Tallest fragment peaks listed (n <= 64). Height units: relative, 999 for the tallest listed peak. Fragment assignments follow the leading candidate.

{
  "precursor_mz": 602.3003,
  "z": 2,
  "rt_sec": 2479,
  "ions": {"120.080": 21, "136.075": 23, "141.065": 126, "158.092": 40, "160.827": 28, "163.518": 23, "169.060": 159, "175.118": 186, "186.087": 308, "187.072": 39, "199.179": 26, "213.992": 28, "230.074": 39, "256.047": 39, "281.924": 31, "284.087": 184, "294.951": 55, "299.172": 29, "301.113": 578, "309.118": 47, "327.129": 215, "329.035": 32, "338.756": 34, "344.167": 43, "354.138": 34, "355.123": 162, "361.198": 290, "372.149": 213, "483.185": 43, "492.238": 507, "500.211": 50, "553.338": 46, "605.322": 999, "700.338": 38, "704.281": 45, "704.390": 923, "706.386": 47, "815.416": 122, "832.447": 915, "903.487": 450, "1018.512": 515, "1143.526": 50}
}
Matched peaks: y(4)+ (605.322), y(5)+ (704.390), y(6)+ (832.447), b(3)+ (301.113), y(8)+ (1018.512), y(3)+ (492.238), y(7)+ (903.487), b(2)+ (186.087), y(2)+ (361.198), b(4)+ (372.149), y(1)+ (175.118), b(3)-NH3+ (284.087), b(4)-NH3+ (355.123), b(2)-NH3+ (169.060), y(6)-NH3+ (815.416), b(5)+ (500.211), y(2)-NH3+ (344.167), b(5)-NH3+ (483.185), a(2)+ (158.092), ND internal (230.074), DA internal (187.072), b(4)-H2O+ (354.138), AQV internal (299.172)
Shortlist:
1. ANDAQVLMWR (99%)
Modified residues: none
Calculated monoisotopic mass: 1202.5866 Da
Precursor error: -0.5 ppm
Backbone bonds with an ion: 8 of 9
Measured neutral mass: 1202.586 Da

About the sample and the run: Taxonomy: Homo sapiens. Fragmentation type: HCD.